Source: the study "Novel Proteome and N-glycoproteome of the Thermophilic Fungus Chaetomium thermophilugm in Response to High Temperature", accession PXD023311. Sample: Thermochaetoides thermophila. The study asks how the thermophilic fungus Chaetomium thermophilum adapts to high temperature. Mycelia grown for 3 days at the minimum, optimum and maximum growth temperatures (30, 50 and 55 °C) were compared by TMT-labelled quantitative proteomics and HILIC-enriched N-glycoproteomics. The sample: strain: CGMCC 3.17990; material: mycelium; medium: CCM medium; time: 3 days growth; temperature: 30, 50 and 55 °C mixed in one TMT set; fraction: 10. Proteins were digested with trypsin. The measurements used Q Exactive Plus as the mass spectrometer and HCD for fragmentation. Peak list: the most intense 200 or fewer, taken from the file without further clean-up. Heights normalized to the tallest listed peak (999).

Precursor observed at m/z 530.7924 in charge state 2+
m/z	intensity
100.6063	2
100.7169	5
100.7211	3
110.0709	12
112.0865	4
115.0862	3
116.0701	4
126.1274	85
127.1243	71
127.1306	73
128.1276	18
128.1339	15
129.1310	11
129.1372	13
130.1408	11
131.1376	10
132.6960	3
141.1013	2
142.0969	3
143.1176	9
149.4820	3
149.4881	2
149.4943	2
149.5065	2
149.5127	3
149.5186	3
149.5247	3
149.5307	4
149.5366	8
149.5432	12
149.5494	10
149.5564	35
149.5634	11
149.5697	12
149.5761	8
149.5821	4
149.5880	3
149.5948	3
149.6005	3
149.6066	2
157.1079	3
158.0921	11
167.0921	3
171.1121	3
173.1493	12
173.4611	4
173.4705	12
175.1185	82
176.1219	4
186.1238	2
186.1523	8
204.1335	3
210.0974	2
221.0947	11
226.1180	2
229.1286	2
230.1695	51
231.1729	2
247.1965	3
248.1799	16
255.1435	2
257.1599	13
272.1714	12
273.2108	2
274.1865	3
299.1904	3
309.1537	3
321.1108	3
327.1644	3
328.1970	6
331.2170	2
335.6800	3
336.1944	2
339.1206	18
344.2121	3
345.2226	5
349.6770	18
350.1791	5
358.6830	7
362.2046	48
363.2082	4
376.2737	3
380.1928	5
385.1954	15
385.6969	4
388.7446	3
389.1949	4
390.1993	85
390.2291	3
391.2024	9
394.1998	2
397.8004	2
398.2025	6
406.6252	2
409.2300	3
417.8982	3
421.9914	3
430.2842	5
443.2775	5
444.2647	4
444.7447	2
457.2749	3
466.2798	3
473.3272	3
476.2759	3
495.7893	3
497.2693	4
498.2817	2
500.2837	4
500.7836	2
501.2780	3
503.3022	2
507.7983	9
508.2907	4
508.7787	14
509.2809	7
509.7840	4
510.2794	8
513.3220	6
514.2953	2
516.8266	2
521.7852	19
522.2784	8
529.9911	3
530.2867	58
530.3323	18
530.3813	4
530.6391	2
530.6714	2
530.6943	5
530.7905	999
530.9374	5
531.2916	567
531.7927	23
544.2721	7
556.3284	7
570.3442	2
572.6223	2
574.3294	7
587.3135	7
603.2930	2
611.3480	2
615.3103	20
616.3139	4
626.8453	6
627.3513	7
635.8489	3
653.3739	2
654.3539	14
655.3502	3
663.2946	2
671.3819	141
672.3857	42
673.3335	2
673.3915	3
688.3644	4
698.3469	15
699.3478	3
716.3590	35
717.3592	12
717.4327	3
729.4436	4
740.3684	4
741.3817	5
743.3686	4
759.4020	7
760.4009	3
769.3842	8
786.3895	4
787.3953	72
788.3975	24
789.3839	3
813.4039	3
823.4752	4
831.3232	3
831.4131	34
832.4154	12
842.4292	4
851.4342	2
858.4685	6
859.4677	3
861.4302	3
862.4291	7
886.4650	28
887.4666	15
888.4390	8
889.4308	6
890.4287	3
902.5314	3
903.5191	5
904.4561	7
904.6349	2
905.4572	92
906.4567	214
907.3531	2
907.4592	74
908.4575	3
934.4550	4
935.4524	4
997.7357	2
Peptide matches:
1. [TMT6plex]-C[Carbamidomethyl]PGATAVR	confident
Modifications: a TMT 6/10/11-plex tag on the N-terminus and carbamidomethylation on C1
Elemental formula: C41[13C]4H78N13[15N]O13S
Monoisotopic mass: 1059.5698 Da
Error: +0.4 ppm
Cleavages seen: 7 of 7
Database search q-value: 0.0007
From protein: DUF2264 domain-containing protein (CTHT_0028140, G0S7H3)
Protein positions: 61-68
Neutral mass: 1059.570 Da
Fragment annotation:
  175.1185 y1
  274.1865 y2
  345.2226 y3
  574.3294 y6
  671.3819 y7
  336.1944 y7^2
  390.1993 b1
  544.2721 b3
  615.3103 b4
  716.3590 b5
  787.3953 b6
  886.4650 b7
  157.1079 y1-H2O
  158.0921 y1-NH3
  257.1599 y2-NH3
  328.1970 y3-NH3
  500.2837 y5-NH3
  653.3739 y7-H2O
  654.3539 y7-NH3
  698.3469 b5-H2O
  769.3842 b6-H2O
  362.2046 a1
  587.3135 a4
  688.3644 a5
  759.4020 a6
  858.4685 a7
  521.7852 prec-H2O^2
  522.2784 prec-NH3^2
  530.7905 prec^2
  143.1176 internal-AV-CO
  171.1121 internal-AV
  226.1180 internal-PGA
  327.1644 internal-PGAT
  398.2025 internal-PGATA
  497.2693 internal-PGATAV
  112.0865 immonium R-NH3
  230.1695 intact tag
  126.1274 reporter ion
  127.1243 reporter ion
  127.1306 reporter ion
  128.1276 reporter ion
  128.1339 reporter ion
  129.1310 reporter ion
  129.1372 reporter ion
  130.1408 reporter ion
  131.1376 reporter ion
  176.1219 y1 isotope
  231.1729 intact tag isotope
  363.2082 a1 isotope
  391.2024 b1 isotope
  531.2916 prec^2 isotope
  531.7927 prec^2 2nd isotope
  616.3139 b4 isotope
  672.3857 y7 isotope
  673.3915 y7 2nd isotope
  699.3478 b5-H2O isotope
  717.3592 b5 isotope
  760.4009 a6 isotope
  788.3975 b6 isotope
  859.4677 a7 isotope
  887.4666 b7 isotope